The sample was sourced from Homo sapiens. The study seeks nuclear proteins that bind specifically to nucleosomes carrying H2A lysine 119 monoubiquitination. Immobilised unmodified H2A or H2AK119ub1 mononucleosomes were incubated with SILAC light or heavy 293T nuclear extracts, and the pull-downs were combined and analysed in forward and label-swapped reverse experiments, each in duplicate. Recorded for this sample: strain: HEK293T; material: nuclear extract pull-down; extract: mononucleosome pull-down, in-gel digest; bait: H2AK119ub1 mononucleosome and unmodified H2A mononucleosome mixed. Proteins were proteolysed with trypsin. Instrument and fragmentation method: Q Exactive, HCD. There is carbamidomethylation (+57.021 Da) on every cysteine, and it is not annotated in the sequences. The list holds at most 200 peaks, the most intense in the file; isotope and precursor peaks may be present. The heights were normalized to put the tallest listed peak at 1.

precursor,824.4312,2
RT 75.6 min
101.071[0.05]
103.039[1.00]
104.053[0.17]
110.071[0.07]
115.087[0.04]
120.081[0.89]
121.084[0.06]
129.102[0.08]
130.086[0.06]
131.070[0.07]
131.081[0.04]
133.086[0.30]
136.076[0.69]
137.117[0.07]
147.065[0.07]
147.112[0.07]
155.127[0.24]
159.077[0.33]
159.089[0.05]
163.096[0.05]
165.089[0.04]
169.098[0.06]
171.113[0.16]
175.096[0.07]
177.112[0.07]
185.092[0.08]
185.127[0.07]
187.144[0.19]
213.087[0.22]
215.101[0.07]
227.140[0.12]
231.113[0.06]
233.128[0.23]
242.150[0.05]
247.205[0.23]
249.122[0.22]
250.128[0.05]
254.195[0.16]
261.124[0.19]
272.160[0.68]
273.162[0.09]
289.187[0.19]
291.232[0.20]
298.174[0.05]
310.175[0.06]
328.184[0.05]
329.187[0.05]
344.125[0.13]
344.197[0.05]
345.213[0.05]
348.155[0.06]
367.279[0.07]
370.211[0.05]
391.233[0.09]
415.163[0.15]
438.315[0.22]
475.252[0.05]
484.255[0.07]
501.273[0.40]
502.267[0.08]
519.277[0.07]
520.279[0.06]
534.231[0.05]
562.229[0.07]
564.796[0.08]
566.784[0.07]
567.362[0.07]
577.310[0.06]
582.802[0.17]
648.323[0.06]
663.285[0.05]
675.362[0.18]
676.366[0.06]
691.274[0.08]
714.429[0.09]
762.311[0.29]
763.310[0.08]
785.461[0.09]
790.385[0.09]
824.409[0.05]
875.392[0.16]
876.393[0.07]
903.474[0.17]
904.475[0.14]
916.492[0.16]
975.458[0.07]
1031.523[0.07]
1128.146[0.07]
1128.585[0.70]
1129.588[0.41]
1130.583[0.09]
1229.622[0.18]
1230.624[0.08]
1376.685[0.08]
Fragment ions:
155.127: y1
254.195: y2
367.279: y3
438.315: y4
567.362: y5
714.429: y6
785.461: y7
916.492: y8
1031.523: y9
1128.585: y10
564.796: y10^2
1229.622: y11
1376.685: y12
159.077: b2
272.160: b3
137.117: y1-18
502.267: b5-18
131.081: a2
344.125: PDM internal
348.155: AFE internal
415.163: PDMA internal
562.229: PDMAF internal
691.274: PDMAFE internal
104.053: immonium M
120.081: immonium F
121.084: immonium F iso1
273.162: b3 iso1
1129.588: y10 iso1
1130.583: y10 iso2
1230.624: y11 iso1
Leading candidate: TGLFTPDMAFEAIVK[Label:13C(6)15N(2)]
ID confidence: 99%
Runners-up: none close
Modified residues: a heavy SILAC label on K15
Formula: C70[13C]6H118N14[15N]2O22S
Calculated monoisotopic mass: 1646.8469 Da
Intensity explained: 41%
Residues whose order the peaks leave open: T1-G2